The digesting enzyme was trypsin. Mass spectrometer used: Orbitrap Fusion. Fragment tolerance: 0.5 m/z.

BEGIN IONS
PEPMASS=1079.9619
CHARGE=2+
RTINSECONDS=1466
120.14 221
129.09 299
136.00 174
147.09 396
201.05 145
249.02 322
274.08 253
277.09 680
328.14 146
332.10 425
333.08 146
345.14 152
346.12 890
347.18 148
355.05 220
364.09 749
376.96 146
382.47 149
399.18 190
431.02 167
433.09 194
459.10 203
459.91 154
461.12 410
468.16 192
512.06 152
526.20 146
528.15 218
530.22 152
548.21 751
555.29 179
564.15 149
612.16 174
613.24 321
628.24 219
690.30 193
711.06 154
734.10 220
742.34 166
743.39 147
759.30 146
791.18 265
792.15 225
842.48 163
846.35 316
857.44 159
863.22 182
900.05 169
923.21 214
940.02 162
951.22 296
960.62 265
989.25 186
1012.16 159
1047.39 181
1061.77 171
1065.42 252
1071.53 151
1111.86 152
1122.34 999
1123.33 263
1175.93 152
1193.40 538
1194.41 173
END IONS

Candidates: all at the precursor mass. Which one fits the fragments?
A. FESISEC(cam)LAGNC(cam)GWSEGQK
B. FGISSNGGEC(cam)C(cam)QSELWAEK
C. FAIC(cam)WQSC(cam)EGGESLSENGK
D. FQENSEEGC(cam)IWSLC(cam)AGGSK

Option A: FESISEC(cam)LAGNC(cam)GWSEGQK. Count of matched b and y ions: 13 for A, 2 for B, 5 for C and 2 for D.

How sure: very strong
Fragment matches: 147.09: y1 +K, 332.10: y3 +GQ, 461.12: y4 +E, 548.21: y5 +S, 791.18: y7 +GW, 951.22: y8 +C(cam), 1065.42: y9 +N, 1122.34: y10 +G, 1193.40: y11 +A, 277.09: b2 +FE, 364.09: b3 +S, 564.15: b5 +IS, 129.09: y1-H2O, 530.22: y5-H2O, 1047.39: y9-H2O, 346.12: b3-H2O, 459.10: b4-H2O, 249.02: a2, 734.10: y6 or y13(2+), 1123.33: y10 M+1, 1194.41: y11 M+1